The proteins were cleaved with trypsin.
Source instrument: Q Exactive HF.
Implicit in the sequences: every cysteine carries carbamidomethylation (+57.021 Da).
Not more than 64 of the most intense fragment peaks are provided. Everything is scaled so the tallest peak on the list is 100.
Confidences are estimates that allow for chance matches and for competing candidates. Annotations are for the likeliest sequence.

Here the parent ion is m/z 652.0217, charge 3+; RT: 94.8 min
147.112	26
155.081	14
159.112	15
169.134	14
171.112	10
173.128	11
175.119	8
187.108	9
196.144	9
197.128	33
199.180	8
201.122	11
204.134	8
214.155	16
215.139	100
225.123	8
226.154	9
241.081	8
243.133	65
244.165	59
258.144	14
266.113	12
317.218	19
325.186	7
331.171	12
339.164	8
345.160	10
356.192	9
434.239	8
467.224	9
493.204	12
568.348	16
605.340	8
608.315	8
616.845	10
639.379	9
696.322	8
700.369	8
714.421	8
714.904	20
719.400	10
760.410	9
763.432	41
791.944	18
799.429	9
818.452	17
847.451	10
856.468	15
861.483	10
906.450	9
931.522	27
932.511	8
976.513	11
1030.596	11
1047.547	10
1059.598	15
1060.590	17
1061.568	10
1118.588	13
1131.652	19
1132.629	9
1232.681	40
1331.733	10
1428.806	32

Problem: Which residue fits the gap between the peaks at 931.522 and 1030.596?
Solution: The interval measures 99.074 and matches valine (V), residue mass 99.068.

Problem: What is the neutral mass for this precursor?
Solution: Evaluating 3 × (m/z − 1.00728) gives 1953.043 Da.

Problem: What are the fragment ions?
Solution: 215.139 is a2 | 243.133 is b2 | 763.432 is y14 2+ | 1232.681 is y11 | 197.128 is internal-PV | 1428.806 is y13 | 931.522 is y8 | 147.112 is y1 | 714.904 is y13 2+ | 317.218 is y3 | 791.944 is y15 2+ | 856.468 is y16 2+ | 159.112 is y3 2+ | 169.134 is internal-PV-CO | 155.081 is internal-GP | 173.128 is internal-VT-CO | 1030.596 is y9 | 201.122 is internal-VT | 616.845 is y11 2+ | 171.112 is internal-GL | 847.451 is y16-H2O 2+ | 906.450 is b9-H2O | 225.123 is b2-H2O | 700.369 is y6-NH3

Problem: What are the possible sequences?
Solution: LEEGPPVTTVLTREDGLK
Est. probability: 0.98

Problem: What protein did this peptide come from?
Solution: Pyruvate dehydrogenase E1 component subunit alpha, somatic form, mitochondrial (PDHA1, P08559), residues 46 to 63.

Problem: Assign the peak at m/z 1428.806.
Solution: The identity of the m/z 1428.806 peak is y13: the last 13 residues (PVTTVLTREDGLK), charge 1+.

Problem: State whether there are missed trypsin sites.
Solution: 1, after R13.

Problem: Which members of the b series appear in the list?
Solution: b2.